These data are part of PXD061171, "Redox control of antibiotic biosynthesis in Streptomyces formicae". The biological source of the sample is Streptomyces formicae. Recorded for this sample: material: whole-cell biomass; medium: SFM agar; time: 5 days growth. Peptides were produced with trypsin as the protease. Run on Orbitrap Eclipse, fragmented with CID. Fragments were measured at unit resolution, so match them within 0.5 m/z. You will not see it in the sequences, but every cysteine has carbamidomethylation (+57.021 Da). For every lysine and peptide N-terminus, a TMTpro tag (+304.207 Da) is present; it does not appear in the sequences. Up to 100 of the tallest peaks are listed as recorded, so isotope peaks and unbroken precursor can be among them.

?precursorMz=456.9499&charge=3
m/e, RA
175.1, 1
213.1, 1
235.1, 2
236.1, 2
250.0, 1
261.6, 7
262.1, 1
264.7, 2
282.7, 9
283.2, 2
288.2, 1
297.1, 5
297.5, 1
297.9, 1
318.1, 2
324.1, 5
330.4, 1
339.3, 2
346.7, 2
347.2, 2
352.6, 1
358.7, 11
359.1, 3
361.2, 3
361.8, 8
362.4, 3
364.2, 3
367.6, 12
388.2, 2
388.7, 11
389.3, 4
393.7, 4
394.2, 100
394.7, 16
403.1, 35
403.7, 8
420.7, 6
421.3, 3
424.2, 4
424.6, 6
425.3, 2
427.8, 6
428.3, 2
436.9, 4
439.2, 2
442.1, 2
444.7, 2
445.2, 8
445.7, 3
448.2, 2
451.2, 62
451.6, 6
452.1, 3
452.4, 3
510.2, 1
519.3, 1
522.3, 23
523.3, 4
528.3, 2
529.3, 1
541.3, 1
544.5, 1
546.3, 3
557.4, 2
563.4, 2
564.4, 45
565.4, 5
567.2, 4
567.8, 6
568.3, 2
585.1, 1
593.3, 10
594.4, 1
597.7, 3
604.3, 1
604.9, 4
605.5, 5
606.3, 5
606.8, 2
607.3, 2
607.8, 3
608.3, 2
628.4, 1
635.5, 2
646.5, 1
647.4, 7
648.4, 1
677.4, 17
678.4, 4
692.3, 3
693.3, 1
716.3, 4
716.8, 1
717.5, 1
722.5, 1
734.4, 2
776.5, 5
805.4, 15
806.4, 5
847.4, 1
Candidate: DVQSAIK (confidence 98%)
Modified residues: only the fixed ones | Formula: C48[13C]14H107N11[15N]4O18 | Theoretical neutral mass: 1367.8270 Da | Matched intensity: 41% | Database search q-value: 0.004 | Source protein: Putative lipoprotein (KY5_5078, A0A291QF03) | Observed mass: 1367.828 Da | Residues whose order the peaks leave open: D1-Q3, I6-K7
Assigned peaks:
- y2, 564.4
- y2 2+, 282.7
- y4 2+, 361.8
- b3, 647.4
- b4, 734.4
- b4 2+, 367.6
- b5, 805.4
- b5 2+, 403.1
- b4-H2O 2+, 358.7
- b5-H2O 2+, 394.2
- y2 isotope, 565.4
- b3 isotope, 648.4
- b5 isotope, 806.4